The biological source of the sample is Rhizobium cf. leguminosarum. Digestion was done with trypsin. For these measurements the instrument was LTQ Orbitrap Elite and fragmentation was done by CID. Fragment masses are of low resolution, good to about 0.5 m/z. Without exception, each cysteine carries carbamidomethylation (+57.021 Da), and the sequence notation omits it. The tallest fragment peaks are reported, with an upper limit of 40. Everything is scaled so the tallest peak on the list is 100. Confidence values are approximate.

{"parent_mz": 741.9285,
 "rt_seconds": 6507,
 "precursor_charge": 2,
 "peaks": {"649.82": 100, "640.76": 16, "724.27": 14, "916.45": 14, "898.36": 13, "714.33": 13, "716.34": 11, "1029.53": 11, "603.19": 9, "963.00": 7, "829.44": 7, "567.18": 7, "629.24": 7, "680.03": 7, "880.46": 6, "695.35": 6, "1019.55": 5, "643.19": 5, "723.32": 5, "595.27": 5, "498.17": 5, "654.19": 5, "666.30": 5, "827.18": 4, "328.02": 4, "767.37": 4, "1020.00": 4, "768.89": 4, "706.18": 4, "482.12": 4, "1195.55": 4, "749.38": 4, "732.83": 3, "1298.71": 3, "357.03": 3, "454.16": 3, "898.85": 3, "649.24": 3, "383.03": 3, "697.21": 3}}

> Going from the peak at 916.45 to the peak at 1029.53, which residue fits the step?
The separation is 113.08, consistent with leucine or isoleucine (L/I) at residue mass 113.08.

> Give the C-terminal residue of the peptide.
Arginine, R.

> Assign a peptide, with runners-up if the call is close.
ALPTAISLLDEALR (confidence 99%)

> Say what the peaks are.
383.03 b4
454.16 b5
567.18 b6
603.19 y5
640.76 y12-18^2
649.82 y12^2
654.19 b7
716.34 y6
732.83 p-18^2
749.38 b8-18
767.37 b8
829.44 y7
880.46 b9
898.36 y8-18
916.45 y8
1029.53 y9
1195.55 b12
1298.71 y12